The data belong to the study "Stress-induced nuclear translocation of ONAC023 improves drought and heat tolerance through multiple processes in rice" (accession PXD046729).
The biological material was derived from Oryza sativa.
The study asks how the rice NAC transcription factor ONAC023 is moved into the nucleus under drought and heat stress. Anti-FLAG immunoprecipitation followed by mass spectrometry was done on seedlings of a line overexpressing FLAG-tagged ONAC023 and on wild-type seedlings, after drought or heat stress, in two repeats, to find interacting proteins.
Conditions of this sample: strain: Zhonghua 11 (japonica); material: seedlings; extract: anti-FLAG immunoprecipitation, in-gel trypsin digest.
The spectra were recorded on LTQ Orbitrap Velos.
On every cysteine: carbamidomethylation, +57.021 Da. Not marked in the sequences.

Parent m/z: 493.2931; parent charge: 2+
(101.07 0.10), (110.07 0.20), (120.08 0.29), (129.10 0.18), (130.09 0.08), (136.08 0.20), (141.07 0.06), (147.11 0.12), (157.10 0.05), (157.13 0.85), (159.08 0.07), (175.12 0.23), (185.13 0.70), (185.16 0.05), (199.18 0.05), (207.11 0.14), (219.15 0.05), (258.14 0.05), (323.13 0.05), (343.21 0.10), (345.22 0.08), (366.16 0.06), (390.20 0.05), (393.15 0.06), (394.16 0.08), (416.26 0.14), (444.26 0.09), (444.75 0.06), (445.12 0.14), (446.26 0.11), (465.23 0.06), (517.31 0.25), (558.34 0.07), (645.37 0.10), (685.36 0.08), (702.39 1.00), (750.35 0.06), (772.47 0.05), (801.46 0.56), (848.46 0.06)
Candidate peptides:
#1 IK[Acetyl]GQAADLK (98%)
Bonds covered: 5 of 8 | Residues whose order the peaks leave open: I1-K2, A6-L8
Fragment annotation: [(101.07, "immonium Q"), (129.10, "y1-H2O"), (130.09, "y1-NH3"), (147.11, "y1"), (446.26, "y4"), (517.31, "y5"), (645.37, "y6"), (685.36, "y7-NH3"), (702.39, "y7")]